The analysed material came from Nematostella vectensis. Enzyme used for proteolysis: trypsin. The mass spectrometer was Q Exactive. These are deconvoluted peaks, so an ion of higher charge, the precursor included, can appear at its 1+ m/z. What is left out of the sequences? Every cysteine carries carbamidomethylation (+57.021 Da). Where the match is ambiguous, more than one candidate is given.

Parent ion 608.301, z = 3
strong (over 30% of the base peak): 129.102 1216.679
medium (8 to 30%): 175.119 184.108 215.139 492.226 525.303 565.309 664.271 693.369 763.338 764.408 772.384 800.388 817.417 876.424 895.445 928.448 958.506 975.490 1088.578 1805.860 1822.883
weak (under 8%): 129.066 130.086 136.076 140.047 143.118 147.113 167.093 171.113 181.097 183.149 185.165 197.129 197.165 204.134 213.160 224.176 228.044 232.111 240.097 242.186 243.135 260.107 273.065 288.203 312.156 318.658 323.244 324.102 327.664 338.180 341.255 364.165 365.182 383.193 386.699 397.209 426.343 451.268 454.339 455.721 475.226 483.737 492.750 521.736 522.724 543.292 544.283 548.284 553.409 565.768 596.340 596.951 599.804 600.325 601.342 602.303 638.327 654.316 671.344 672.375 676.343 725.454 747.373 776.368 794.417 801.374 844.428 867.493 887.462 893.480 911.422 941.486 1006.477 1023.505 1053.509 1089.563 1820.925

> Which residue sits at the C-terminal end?
Arginine [R].

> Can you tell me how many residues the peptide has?
It has 14 residues.

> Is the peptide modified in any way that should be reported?
No reportable modification.

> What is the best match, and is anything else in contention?
  KREEQEQMAQNYLR - 0.99

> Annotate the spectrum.
mz,ion
136.08,Y immonium
175.12,y1
288.20,y2
327.66,b5-NH3^2+
451.27,y3
455.72,b7-H2O^2+
521.74,b8-NH3^2+
543.29,b4
548.28,y4-NH3
565.31,y4
565.77,b9^2+
602.30,precursor-H2O^3+
654.32,b5-NH3
671.34,b5
676.34,y5-NH3
693.37,y5
747.37,y6-NH3
764.41,y6
800.39,b6
895.45,y7
911.42,b7-NH3
928.45,b7
1006.48,y8-NH3
1023.51,y8
1822.88,precursor

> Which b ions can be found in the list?
b4, b5, b6, b7 and b9.

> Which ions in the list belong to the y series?
y1, y2, y3, y4, y5, y6, y7 and y8.